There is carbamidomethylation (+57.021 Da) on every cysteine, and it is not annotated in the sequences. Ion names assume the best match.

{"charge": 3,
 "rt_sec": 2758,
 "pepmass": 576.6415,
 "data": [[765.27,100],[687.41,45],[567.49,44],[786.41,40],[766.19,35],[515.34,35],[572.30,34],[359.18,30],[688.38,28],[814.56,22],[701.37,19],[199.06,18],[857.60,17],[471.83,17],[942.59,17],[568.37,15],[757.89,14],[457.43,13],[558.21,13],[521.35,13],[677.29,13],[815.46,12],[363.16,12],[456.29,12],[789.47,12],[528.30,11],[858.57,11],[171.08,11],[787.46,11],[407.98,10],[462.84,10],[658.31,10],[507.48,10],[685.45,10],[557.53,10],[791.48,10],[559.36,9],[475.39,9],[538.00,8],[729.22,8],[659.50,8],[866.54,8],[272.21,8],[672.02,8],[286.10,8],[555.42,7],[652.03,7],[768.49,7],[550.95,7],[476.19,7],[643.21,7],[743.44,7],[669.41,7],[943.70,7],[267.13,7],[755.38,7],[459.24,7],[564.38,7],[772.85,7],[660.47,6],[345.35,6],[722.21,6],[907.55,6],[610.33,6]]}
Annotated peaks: 272.21 -> y2 +PR, 359.18 -> y3 +S, 572.30 -> y6 +GGV, 687.41 -> y7 +D, 786.41 -> y8 +V, 701.37 -> b6, 407.98 -> b7^2 +L, 942.59 -> b8 +Q, 471.83 -> b8^2, 521.35 -> b9^2 +V, 685.45 -> b13^2, 729.22 -> b14^2 +S, 555.42 -> y6-NH3, 669.41 -> y7-H2O, 462.84 -> b8-H2O^2, 515.34 -> y5 or b5, 787.46 -> y8 isotope, 943.70 -> b8 isotope
Rank 1: TGKDIWLQVDGGVSPR - almost certain
Modified residues: none
Cleavages seen: 7 of 15
Order not fixed by the main ion series: T1-W6, G11-V13, P15-R16

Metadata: The sample material stems from Cutibacterium granulosum DSM 20700. The proteins underwent trypsin digestion. Measured on Orbitrap Fusion Lumos (CID). MS2 resolution: low (0.5 m/z tolerance).